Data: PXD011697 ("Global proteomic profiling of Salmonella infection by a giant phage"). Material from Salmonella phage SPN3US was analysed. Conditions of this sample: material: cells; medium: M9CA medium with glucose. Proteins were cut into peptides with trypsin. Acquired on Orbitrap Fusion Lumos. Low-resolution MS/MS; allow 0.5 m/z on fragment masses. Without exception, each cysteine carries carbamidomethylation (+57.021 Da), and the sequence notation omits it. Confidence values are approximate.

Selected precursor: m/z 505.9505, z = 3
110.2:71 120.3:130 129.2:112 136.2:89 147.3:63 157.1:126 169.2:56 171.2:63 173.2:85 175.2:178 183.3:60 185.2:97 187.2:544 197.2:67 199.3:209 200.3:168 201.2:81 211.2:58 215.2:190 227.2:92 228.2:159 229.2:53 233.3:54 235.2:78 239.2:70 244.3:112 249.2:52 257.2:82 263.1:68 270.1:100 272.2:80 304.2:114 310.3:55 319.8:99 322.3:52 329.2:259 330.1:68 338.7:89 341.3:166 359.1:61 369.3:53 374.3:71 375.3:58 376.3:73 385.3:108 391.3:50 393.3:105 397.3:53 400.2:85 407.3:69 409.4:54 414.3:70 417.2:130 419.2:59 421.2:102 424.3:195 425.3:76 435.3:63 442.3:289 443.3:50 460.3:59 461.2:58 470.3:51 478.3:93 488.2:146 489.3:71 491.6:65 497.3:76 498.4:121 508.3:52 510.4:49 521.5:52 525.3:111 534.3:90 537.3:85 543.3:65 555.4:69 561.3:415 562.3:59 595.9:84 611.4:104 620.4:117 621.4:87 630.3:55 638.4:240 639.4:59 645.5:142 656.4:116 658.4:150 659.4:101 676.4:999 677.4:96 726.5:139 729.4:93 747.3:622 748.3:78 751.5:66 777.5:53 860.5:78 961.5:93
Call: TINLLTLAN[Deamidated]GSIER
Match probability: 0.99
Close rivals: none
Mods: deamidation on N9
Molecular formula: C65H114N18O23
Calculated monoisotopic mass: 1514.8304 Da
Precursor error: -0.5 ppm
Protein match: Uncharacterized protein (SPN3US_0055, G5DEE8)
Position in protein: 3-16
Taxon: Salmonella phage
Neutral mass: 1514.830 Da
Order taken from the database: T1-I2, G10-S11
Annotation: {"y1-H2O": 157.1, "y1": 175.2, "a2": 187.2, "b2-H2O": 197.2, "b2": 215.2, "y2": 304.2, "b3": 329.2, "y6²⁺": 338.7, "y7²⁺": 374.3, "b7²⁺": 385.3, "y3": 417.2, "b4-H2O": 424.3, "b4": 442.3, "b4 isotope": 443.3, "b9²⁺": 478.3, "b5-H2O": 537.3, "y5-H2O": 543.3, "b5": 555.4, "y5": 561.3, "y5 isotope": 562.3, "b6-H2O": 638.4, "b6": 656.4, "y6-H2O": 658.4, "y6": 676.4, "y6 isotope": 677.4, "y7": 747.3, "y7 isotope": 748.3, "b7-H2O": 751.5, "y8": 860.5, "y9": 961.5}